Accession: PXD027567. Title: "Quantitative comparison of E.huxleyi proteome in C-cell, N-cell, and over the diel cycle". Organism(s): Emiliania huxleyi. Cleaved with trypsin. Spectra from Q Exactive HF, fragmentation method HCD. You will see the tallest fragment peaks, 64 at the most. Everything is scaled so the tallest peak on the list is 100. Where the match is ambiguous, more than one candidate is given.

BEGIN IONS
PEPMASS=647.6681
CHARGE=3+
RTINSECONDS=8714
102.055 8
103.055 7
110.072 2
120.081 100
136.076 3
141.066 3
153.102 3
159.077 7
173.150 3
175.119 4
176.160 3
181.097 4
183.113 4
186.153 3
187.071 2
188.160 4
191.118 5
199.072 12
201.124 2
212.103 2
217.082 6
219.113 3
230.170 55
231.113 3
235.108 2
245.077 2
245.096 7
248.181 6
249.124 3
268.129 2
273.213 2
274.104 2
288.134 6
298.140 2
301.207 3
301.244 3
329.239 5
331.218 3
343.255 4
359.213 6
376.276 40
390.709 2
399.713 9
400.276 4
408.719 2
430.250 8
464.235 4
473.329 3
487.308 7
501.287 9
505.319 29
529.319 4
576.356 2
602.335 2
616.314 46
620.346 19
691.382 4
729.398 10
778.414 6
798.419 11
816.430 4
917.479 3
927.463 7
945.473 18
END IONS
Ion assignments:
- y1, 376.276
- y2, 505.319
- y3, 620.346
- y4, 691.382
- y5, 778.414
- b1, 359.213
- b2, 430.250
- b3, 501.287
- b4, 616.314
- b5, 729.398
- b6, 816.430
- b7, 945.473
- y2-18, 487.308
- y3-18, 602.335
- b6-18, 798.419
- b7-18, 927.463
- a1, 331.218
- a7, 917.479
- int AS-18, 141.066
- int AS, 159.077
- int LS-18, 183.113
- int AD, 187.071
- int FA-28, 191.118
- int SE-18, 199.072
- int LS, 201.124
- int SE, 217.082
- int FA, 219.113
- int DE, 245.077
- int SAD, 274.104
- imm. E, 102.055
- imm. F, 120.081
- whole tag, 230.170
Candidate peptides:
1) (+229.16)-EAADLSEFASADEK(+229.16): 99%
Modified residues: a TMT 6/10/11-plex tag on the N-terminus and a TMT 6/10/11-plex tag on K14
Error: +2.3 ppm
Cleavages seen: 12 of 13
Protein match: S1 motif domain-containing protein (EMIHUDRAFT_436544, R1C2D2)
Organism: Emiliania huxleyi